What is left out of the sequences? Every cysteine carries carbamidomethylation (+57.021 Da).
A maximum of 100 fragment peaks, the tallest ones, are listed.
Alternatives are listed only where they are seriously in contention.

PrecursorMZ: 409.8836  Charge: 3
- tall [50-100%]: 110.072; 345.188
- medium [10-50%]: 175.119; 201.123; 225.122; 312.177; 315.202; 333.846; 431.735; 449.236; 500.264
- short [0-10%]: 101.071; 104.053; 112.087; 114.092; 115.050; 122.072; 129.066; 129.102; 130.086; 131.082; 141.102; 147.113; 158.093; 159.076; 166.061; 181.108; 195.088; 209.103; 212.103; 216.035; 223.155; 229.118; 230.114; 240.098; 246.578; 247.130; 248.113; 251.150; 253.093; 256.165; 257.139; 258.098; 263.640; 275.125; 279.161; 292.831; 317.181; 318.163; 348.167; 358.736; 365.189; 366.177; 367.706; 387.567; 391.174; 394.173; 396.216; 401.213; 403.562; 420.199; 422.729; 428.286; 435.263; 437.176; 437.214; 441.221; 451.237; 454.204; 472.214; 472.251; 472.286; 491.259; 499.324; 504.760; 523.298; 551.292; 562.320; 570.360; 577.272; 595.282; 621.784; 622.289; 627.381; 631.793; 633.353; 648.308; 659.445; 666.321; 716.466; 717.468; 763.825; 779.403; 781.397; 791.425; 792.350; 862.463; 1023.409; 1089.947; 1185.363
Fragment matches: 175.119: y1 +R | 312.177: y2 +H | 449.236: y3 +H | 225.122: y3^2+ | 562.320: y4 +L | 633.353: y5 +A | 317.181: y5^2+ | 367.706: y6^2+ +T | 791.425: y7 +G | 396.216: y7^2+ | 862.463: y8 +A | 431.735: y8^2+ | 500.264: y9^2+ +H | 333.846: y9^3+ | 229.118: b2 +DL | 366.177: b3 +H | 437.214: b4 +A | 595.282: b6 +GT | 666.321: b7 +A | 779.403: b8 +L | 158.093: y1-NH3 | 422.729: y8-H2O^2+ | 491.259: y9-H2O^2+ | 348.167: b3-H2O | 577.272: b6-H2O | 648.308: b7-H2O | 201.123: a2 | 101.071: internal-AG-CO | 129.066: internal-AG | 131.082: internal-GT-CO | 159.076: internal-GT | 181.108: internal-HA-CO | 209.103: internal-HA | 212.103: internal-AGT-H2O | 223.155: internal-LH-CO | 230.114: internal-AGT | 247.130: internal-HH-CO | 251.150: internal-LH | 275.125: internal-HH | 110.072: immonium H | 112.087: immonium R-NH3
Best candidate: DLHAGTALHHR (0.99)
Mods: none; Elemental formula: C52H82N20O15; Precursor error: +1.7 ppm; Bonds covered: 9 of 10

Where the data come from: Taxonomy: Homo sapiens. Experimental condition: strain: U2OS; material: cells; extract: SUMO-modified peptides enriched; method: Q Exactive HF, fractionated; fraction: fraction 3. Fragmented using HCD.